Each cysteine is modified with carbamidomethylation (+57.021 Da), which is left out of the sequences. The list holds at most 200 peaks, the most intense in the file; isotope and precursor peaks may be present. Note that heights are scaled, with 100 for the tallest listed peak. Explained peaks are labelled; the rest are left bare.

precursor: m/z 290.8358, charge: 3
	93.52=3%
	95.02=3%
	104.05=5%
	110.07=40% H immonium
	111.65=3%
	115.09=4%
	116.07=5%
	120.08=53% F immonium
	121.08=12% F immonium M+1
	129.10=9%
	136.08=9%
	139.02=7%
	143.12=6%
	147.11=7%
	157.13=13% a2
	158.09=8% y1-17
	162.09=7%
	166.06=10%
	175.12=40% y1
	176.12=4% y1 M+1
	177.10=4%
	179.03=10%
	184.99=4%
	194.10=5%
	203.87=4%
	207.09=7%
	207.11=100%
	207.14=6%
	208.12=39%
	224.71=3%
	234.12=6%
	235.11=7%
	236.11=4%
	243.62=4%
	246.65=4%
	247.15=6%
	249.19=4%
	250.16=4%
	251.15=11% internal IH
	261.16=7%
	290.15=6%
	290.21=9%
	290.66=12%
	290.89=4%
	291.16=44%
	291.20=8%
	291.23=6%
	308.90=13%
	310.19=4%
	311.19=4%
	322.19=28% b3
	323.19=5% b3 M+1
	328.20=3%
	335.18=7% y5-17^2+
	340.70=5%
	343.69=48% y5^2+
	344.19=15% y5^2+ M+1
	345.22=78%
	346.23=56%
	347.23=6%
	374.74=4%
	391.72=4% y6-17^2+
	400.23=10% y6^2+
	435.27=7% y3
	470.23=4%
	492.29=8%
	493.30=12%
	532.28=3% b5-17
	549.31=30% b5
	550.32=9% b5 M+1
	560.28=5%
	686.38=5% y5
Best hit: AIHNIFR
Estimated probability: 0.99
Could also be: nothing close
Mods: none
Monoisotopic mass: 869.4872 Da
Precursor error: -1.8 ppm
Explained intensity: 37%
Backbone bonds with an ion: 6 of 6
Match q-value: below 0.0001
Order not fixed by the main ion series: none

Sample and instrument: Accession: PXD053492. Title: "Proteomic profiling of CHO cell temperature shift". Species of origin: Cricetulus griseus. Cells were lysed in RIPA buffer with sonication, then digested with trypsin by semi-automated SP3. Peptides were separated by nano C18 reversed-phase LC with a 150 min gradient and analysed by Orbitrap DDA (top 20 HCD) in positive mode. Sample details: strain: CHO-K1 (monoclonal antibody producing); material: cells; medium: SFM-II; treatment: 37 °C (no shift). Digestion of the proteins employed trypsin. Instrument: Orbitrap Eclipse (fragmentation by HCD).